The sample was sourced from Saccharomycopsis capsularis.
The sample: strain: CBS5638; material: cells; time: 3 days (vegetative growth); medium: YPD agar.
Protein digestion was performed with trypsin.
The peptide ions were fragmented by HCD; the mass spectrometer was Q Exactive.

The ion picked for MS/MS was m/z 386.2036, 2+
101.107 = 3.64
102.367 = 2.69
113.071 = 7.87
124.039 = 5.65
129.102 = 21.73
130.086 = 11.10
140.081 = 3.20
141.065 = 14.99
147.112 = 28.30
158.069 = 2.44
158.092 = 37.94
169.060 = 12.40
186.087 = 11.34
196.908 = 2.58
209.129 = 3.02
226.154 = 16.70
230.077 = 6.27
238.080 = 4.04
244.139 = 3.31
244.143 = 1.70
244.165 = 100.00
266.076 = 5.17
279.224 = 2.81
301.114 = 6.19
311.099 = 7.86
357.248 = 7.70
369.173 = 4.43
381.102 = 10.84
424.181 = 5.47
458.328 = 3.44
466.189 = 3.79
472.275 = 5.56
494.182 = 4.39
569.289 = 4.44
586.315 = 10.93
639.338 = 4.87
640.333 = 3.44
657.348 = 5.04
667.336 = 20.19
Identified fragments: 147.112 -> y1, 244.165 -> y2, 357.248 -> y3, 472.275 -> y4, 586.315 -> y5, 657.348 -> y6, 186.087 -> b2, 129.102 -> y1-H2O, 130.086 -> y1-NH3, 226.154 -> y2-H2O, 569.289 -> y5-NH3, 639.338 -> y6-H2O, 640.333 -> y6-NH3, 169.060 -> b2-NH3, 158.092 -> a2, 230.077 -> internal ND, 301.114 -> internal AND, 101.107 -> K immonium
Possible identities:
  NANDLPK	very strong
Molecular formula: C32H54N10O12
Theoretical neutral mass: 770.3923 Da
Precursor error: +0.5 ppm
Bond coverage: 6 of 6
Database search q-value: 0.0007
Order taken from the database: none